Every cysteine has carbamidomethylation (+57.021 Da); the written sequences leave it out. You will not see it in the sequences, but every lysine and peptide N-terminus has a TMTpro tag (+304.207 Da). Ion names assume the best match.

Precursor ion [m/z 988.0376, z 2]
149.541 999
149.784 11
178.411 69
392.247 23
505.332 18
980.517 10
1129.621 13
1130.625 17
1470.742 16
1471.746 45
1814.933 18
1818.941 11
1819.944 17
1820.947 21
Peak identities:
  1129.62 y10
  1470.74 y13
  392.25 b1
  505.33 b2
  1471.75 b11-H2O
  1130.63 y10 13C
Best hit: SIPEDSELNTVTLPR
Confidence: uncertain
Measured neutral mass: 1974.061 Da

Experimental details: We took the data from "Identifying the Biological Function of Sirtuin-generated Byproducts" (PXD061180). The sample was obtained from Homo sapiens. The enzyme used for digestion was trypsin. MS/MS on Orbitrap Fusion Lumos, fragmentation by HCD.